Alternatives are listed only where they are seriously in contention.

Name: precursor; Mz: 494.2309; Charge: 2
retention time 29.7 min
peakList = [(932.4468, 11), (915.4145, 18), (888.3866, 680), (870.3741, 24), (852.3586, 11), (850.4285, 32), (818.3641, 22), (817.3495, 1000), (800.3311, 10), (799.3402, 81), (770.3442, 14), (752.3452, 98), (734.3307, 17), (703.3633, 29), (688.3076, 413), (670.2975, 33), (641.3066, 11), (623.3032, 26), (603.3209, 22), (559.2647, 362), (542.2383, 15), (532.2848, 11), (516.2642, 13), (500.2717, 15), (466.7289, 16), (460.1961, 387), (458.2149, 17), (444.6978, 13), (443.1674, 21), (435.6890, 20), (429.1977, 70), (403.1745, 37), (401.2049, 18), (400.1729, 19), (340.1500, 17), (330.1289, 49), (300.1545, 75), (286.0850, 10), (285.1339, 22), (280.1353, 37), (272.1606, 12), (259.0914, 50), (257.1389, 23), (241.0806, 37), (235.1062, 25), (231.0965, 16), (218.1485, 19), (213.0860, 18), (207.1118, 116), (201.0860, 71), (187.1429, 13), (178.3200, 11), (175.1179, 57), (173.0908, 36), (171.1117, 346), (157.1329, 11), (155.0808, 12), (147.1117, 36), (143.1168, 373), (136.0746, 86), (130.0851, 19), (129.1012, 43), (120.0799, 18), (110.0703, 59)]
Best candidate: VAEEVGC[+125.0477]R
Confidence: 0.99
PTMs: N-ethylmaleimide on C7
Monoisotopic mass: 986.4491 Da
Precursor error: -1.9 ppm
Precursor neutral mass: 986.447 Da
Interpreted peaks: 143.1168 -> a2, 171.1117 -> b2, 173.0908 -> int(AE-CO), 175.1179 -> y1, 201.0860 -> int(AE), 231.0965 -> int(EE-CO), 241.0806 -> int(EE-H2O), 259.0914 -> int(EE), 272.1606 -> a3, 280.1353 -> y4++, 286.0850 -> int(GC[+125.0477]), 300.1545 -> b3, 330.1289 -> int(AEE), 400.1729 -> y6-H2O++, 401.2049 -> a4, 403.1745 -> y2, 429.1977 -> b4, 435.6890 -> y7-H2O++, 443.1674 -> y3-NH3, 444.6978 -> y7++, 460.1961 -> y3, 542.2383 -> y4-NH3, 559.2647 -> y4, 670.2975 -> y5-H2O, 688.3076 -> y5, 799.3402 -> y6-H2O, 817.3495 -> y6, 870.3741 -> y7-H2O, 888.3866 -> y7

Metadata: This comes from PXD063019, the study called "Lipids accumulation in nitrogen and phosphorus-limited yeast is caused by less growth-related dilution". The study covers Yarrowia lipolytica and Rhodotorula toruloides. Recorded for this sample: strain: IFO0880; material: cells; method: label-free data-dependent acquisition, Orbitrap Fusion Lumos. The proteins had been digested by trypsin. Precursors were fragmented using HCD.